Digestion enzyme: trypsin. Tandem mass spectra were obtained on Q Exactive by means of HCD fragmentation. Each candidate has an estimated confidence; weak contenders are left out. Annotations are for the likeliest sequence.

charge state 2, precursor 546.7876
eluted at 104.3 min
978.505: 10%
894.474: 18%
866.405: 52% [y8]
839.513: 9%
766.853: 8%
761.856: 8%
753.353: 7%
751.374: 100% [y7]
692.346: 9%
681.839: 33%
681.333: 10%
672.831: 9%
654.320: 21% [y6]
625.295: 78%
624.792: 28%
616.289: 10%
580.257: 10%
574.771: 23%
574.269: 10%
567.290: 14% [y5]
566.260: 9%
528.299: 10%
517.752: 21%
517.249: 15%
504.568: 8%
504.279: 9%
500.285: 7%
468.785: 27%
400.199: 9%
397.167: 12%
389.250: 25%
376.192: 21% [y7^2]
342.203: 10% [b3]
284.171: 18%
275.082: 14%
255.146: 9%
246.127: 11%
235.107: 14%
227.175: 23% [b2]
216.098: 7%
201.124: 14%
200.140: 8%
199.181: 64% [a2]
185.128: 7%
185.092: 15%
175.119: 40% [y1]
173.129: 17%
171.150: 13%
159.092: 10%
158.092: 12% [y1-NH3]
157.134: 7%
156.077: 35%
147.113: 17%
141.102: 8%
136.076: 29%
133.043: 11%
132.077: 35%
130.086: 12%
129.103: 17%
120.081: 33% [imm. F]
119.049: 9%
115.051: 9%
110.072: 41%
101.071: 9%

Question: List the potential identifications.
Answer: LLDPSSFTGR, probability 99%

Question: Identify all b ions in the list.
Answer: b2 and b3.

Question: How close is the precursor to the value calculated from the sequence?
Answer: The deviation from the calculated m/z of 546.7878 is -0.4 ppm.

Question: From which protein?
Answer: Adenylosuccinate lyase (ADSL, P21265, Gallus gallus), residues 444 to 453 (other genes whose proteins hold it: 12).